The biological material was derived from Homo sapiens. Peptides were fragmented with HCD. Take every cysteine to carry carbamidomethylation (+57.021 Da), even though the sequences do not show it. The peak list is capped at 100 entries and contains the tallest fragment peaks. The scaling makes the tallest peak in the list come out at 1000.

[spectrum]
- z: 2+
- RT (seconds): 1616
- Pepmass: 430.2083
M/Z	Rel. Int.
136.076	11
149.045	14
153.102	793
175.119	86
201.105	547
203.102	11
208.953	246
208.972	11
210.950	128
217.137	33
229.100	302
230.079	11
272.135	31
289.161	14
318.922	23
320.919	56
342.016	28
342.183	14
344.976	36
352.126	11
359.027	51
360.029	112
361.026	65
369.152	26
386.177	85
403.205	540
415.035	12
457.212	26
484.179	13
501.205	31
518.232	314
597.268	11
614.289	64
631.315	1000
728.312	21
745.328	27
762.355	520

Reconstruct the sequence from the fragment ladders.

The precursor at m/z 430.2083, charge 2+, has a neutral mass of 858.402 Da.

y series, reading in from the C-terminus, initial value water plus a proton (19.018):
y1 175.119: +156.101 = R
y2 289.161: +114.042 = N
y3 403.205: +114.044 = N
y4 518.232: +115.027 = D
y5 631.315: +113.083 = L/I
y6 762.355: +131.040 = M
Step from the last y ion to MH+: 97.05 = P

b ladder (N-terminus first), start = proton (1.007):
b2 229.100: +228.093 = possibly D + L/I, or E + V, or M + P, or N + N
b3 342.183: +113.083 = L/I
b4 457.212: +115.029 = D
(MH+ - H2O) less the final b ion: 384.19 = an open gap

Sequence matched: PMIDNNR (theoretical mass 858.402 Da). Note that the steps do not separate L from I.

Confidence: firm, 99%
Peak assignments:
y1: 175.119
a2: 201.105
b2: 229.100
int(DN): 230.079
y2-17: 272.135
y2: 289.161
b3: 342.183
y3-17: 386.177
y3: 403.205
b4: 457.212
y4-17: 501.205
y4: 518.232
y5-17: 614.289
y5: 631.315
y6-17: 745.328
y6: 762.355